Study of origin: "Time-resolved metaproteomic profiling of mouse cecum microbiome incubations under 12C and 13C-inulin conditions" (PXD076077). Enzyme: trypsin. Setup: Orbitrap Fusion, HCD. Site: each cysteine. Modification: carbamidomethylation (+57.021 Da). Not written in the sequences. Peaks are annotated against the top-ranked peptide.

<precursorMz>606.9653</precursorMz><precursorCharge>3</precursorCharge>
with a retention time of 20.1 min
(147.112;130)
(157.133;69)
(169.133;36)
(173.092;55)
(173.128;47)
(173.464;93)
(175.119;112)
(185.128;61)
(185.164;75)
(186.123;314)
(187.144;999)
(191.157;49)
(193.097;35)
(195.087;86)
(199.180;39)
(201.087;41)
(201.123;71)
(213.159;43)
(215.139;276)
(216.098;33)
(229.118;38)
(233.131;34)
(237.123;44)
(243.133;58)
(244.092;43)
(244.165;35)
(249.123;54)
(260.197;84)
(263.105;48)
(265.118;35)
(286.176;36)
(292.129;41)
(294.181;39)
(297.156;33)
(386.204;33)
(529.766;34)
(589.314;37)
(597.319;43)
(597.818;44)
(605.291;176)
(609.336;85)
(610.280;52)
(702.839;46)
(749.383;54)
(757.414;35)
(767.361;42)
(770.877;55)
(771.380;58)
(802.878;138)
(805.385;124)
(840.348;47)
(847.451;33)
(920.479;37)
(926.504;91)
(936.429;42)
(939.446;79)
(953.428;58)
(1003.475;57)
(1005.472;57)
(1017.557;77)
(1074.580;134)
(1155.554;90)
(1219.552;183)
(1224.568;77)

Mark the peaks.
- a2, 187.14
- b2, 215.14
- y11, 1219.55
- y15++, 802.88
- y1, 147.11
- y11-CH4SO, 1155.55
- y2, 260.20
- y7-H2O, 771.38
- y15-CH4SO++, 770.88
- y11++, 610.28
- y13++, 702.84
- y8, 936.43
- y14++, 767.36
- y5, 589.31
- b3, 286.18
- internal AEGK, 386.20

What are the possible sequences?
TIAEGKPADM(ox)EAAEELK 99%

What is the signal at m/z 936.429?
For m/z 936.429, the assignment is y8: the last 8 residues (MEAAEELK), charge 1+.

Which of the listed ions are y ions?
y1, y2, y5, y8, y11, y13, y14 and y15.